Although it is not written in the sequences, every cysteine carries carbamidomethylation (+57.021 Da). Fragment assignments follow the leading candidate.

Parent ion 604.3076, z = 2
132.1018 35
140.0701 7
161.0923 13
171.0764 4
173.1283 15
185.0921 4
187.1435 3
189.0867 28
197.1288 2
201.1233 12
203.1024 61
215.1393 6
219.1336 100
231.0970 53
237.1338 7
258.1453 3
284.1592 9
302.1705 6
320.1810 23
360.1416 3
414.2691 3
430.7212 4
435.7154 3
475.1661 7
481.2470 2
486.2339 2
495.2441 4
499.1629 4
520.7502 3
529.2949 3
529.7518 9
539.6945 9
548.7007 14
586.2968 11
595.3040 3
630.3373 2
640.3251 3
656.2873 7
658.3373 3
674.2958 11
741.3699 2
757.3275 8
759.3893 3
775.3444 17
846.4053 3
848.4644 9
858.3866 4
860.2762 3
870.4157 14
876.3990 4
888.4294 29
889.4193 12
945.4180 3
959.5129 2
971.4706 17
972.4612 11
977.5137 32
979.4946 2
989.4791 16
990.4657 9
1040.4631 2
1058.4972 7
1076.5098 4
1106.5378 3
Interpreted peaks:
| m/z | ion |
|---|---|
| 132.10 | y1 +I |
| 219.13 | y2 +S |
| 320.18 | y3 +T |
| 977.51 | y9 |
| 1106.54 | y10 +E |
| 231.10 | b2 +TE |
| 888.43 | b8 |
| 989.48 | b9 +T |
| 495.24 | b9(2+) |
| 1076.51 | b10 +S |
| 201.12 | y2-H2O |
| 430.72 | y8-H2O(2+) |
| 959.51 | y9-H2O |
| 870.42 | b8-H2O |
| 435.72 | b8-H2O(2+) |
| 971.47 | b9-H2O |
| 972.46 | b9-NH3 |
| 486.23 | b9-H2O(2+) |
| 1058.50 | b10-H2O |
| 529.75 | b10-H2O(2+) |
| 203.10 | a2 |
| 302.17 | a3 |
| 595.30 | parent-H2O(2+) |
| 161.09 | internal TS-CO |
| 171.08 | internal TS-H2O |
| 185.09 | internal PS |
| 189.09 | internal TS |
Top candidate: TEVMPSSRTSI
Chance of being right: 0.75
Lower-ranked matches: TEVMPSRSTSI (0.15)
These differ by one swap of neighbours.
Precursor neutral mass: 1206.601 Da

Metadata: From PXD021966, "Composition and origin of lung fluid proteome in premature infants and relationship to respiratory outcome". Sample organism: Homo sapiens. The sample: material: tracheal aspirate; clinical group: intubated premature infant with lung injury. The peptides come from proteins digested with trypsin. The instrument in this experiment was Q Exactive; ions were fragmented by HCD.